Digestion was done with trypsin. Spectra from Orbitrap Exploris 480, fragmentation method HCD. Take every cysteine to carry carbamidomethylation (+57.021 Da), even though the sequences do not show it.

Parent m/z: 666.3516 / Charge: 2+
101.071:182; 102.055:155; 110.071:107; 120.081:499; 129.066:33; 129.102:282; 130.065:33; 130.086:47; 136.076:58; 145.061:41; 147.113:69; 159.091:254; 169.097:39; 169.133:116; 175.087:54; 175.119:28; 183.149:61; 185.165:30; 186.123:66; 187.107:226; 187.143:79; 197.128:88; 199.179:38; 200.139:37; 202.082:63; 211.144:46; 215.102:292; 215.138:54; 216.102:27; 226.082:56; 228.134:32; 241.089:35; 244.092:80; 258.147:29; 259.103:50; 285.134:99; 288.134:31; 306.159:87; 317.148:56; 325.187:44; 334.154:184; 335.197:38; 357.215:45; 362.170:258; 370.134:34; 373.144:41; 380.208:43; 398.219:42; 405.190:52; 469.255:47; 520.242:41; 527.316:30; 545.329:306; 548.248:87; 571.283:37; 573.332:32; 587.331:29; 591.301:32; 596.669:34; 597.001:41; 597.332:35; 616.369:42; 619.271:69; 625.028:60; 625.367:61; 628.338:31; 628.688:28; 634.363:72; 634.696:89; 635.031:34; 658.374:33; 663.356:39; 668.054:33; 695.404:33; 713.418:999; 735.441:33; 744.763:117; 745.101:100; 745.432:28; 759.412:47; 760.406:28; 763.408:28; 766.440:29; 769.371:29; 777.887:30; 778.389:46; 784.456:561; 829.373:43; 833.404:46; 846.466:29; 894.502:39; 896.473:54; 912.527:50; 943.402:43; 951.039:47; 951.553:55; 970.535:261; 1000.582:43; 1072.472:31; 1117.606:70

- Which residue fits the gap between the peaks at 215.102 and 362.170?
  Delta = 147.068; match: phenylalanine (F) (residue mass 147.068).

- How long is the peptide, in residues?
  It has 12 residues.

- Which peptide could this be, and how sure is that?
  DVFWAPAPLTSK, 99%

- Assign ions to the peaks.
  Imm-F (120.081) | y1-18 (129.102) | y1-17 (130.086) | y1 (147.113) | Imm-W (159.091) | internal-AP (169.097) | internal-PL-28 (183.149) | a2 (187.107) | internal-LT-28 (187.143) | internal-LT-18 (197.128) | internal-PL (211.144) | b2 (215.102) | internal-LT (215.138) | internal-FW-28 (306.159) | internal-FW (334.154) | y3 (335.197) | y7^2 (357.215) | b3 (362.170) | internal-FWA (405.190) | y5-18 (527.316) | y5 (545.329) | b4 (548.248) | y6 (616.369) | y7-18 (695.404) | y7 (713.418) | y8-18 (766.440) | b7-18 (769.371) | y8 (784.456) | y9 (970.535) | y10 (1117.606)

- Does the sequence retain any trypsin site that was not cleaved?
  No site was missed.